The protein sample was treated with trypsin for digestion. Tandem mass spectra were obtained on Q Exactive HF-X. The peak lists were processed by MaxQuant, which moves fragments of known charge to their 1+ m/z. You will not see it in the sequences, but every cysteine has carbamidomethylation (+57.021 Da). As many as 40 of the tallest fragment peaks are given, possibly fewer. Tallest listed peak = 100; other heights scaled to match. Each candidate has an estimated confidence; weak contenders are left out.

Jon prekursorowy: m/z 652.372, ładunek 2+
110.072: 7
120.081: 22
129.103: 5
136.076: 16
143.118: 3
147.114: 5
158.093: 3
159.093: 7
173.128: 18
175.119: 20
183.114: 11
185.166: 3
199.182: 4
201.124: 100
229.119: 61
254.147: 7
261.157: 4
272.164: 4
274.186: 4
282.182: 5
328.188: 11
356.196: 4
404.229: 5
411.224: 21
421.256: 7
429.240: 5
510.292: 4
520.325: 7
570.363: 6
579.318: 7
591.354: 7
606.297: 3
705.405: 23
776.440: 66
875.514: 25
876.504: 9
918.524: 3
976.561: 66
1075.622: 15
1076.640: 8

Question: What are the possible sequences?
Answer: DIVTVANAVFVR, confident

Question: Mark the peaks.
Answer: 120.081 imm F, 158.093 y1-NH3, 175.119 y1, 201.124 a2, 229.119 b2, 274.186 y2, 328.188 b3, 356.196 int. VANA, 404.229 y3-NH3, 411.224 b4-H2O, 421.256 y3, 429.240 b4, 510.292 b5-H2O, 520.325 y4, 591.354 y5, 705.405 y6, 776.440 y7, 875.514 y8, 976.561 y9, 1075.622 y10